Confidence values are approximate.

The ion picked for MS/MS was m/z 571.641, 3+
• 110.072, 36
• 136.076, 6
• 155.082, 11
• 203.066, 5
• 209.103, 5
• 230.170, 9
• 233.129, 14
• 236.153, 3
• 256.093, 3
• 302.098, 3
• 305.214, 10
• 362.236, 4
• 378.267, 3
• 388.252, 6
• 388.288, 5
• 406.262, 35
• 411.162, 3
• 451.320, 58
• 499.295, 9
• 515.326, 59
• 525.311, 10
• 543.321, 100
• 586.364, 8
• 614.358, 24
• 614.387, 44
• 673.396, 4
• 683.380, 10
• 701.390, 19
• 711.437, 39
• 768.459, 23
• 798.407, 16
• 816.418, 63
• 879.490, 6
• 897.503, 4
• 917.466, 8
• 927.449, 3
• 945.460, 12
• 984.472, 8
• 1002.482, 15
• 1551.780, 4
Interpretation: [TMTpro]-THASDEGPYK[TMTpro] - firm, 99%
PTMs: a TMTpro tag on the N-terminus and a TMTpro tag on K10; Formula: C63[13C]14H119N15[15N]4O24; Monoisotopic mass: 1711.9026 Da; Share of listed intensity explained: 92%; Protein's organism: Homo sapiens; Precursor neutral mass: 1711.901 Da; Order not fixed by the main ion series: none
Annotated peaks: 451.32 y1, 614.39 y2, 711.44 y3, 768.46 y4, 897.50 y5, 406.26 b1, 543.32 b2, 614.36 b3, 701.39 b4, 816.42 b5, 945.46 b6, 1002.48 b7, 879.49 y5-H2O, 525.31 b2-H2O, 683.38 b4-H2O, 798.41 b5-H2O, 927.45 b6-H2O, 984.47 b7-H2O, 378.27 a1, 515.33 a2, 586.36 a3, 673.40 a4, 917.47 a6, 155.08 GP internal, 203.07 SD internal, 209.10 HA internal, 302.10 DEG internal, 411.16 HASD internal, 110.07 H immonium, 136.08 Y immonium, 305.21 tag ion

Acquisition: Species sampled: Homo sapiens. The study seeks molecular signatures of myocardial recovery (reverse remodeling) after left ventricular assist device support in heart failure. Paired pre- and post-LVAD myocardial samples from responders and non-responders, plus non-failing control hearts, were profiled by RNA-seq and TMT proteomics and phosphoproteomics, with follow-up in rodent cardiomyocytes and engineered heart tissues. The protease used was trypsin. Acquired on Q Exactive HF-X. Note that fragments of known charge are reported as if singly charged.